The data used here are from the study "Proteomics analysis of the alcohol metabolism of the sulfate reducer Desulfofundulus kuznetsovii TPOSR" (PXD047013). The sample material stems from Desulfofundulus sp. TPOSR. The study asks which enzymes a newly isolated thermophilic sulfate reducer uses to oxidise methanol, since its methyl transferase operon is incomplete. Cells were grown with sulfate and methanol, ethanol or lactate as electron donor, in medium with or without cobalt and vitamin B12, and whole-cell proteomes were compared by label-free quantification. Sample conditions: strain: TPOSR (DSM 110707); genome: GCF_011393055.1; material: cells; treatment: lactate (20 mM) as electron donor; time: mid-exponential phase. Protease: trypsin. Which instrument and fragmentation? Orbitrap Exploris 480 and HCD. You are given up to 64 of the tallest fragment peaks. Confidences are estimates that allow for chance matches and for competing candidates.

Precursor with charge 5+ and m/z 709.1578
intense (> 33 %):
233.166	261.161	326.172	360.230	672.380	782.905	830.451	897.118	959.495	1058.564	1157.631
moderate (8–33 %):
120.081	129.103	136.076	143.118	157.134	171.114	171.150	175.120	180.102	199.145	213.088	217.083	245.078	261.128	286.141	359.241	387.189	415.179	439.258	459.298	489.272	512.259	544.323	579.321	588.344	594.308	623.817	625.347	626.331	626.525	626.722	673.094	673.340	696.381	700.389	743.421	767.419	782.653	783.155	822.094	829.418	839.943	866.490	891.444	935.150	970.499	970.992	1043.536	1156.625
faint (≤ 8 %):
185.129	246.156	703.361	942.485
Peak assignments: 175.120 y_1 +R, 512.259 y_4 +HAE, 625.347 y_5 +I, 696.381 y_6 +A, 767.419 y_7 +A, 866.490 y_8 +V, 897.118 y_24^3, 171.114 b_2 +VA, 286.141 b_3 +N(+0.98), 415.179 b_4 +E, 143.118 a_2, 387.189 a_4, 136.076 Imm-Y
Best match: VAN(+0.98)EPDLLPEASYKEQVKAQEDGYVAAIHAER, fairly high
Modifications: deamidation on N3; Molecular formula: C155H241N41O54; Intensity explained: 19%